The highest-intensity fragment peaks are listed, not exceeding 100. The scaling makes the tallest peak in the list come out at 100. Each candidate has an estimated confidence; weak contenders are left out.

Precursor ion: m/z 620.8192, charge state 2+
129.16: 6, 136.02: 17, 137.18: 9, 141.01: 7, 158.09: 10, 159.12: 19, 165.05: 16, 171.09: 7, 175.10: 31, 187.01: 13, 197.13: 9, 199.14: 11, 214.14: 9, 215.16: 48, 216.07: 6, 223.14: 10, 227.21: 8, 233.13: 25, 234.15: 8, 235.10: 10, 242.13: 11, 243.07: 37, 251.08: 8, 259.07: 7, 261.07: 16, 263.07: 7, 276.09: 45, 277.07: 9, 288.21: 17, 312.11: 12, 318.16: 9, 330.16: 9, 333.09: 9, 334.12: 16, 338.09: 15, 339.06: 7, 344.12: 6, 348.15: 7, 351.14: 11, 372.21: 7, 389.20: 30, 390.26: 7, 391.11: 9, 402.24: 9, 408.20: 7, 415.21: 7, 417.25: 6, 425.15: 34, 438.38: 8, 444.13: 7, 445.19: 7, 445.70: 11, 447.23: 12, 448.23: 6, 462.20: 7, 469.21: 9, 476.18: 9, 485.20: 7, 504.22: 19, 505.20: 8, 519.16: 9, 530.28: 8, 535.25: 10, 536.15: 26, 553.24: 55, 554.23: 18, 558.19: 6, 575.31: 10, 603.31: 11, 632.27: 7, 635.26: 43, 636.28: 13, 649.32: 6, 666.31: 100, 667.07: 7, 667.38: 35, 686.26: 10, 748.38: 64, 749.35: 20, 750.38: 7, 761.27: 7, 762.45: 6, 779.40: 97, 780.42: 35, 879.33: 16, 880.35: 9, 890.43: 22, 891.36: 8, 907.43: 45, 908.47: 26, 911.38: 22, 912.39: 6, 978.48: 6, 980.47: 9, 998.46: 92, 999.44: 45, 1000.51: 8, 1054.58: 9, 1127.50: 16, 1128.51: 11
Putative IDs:
1) ADFQLLQSYR (confidence 0.99)
Modified residues: none
Formula: C56H85N15O17
Precursor error: -0.8 ppm
Backbone bonds with an ion: 8 of 9
Source protein: Beta-ketoacyl synthase (Tery_3822, Q10Y08)
Order not shown by the fragments: A1-D2
Interpreted peaks: 136.02 (imm. Y), 158.09 (y1-NH3), 159.12 (a2), 175.10 (y1), 187.01 (b2), 334.12 (b3), 338.09 (y2), 408.20 (y3-NH3), 425.15 (y3), 444.13 (b4-H2O), 462.20 (b4), 535.25 (y4-H2O), 553.24 (y4), 554.23 (y4 13C), 558.19 (b5-NH3), 575.31 (b5), 649.32 (y5-NH3), 666.31 (y5), 779.40 (y6), 780.42 (y6 13C), 890.43 (y7-NH3), 891.36 (y7-NH3 13C), 907.43 (y7), 908.47 (y7 13C), 1054.58 (y8)

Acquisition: Source species: Trichodesmium erythraeum IMS101. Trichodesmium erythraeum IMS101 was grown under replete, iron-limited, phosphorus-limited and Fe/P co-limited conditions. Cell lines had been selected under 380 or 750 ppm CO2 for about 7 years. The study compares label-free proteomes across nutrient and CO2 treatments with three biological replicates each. Conditions of this sample: strain: IMS101. Protease for the digest: trypsin. Acquisition instrument: Orbitrap Fusion. Fragments were measured at unit resolution, so match them within 0.5 m/z.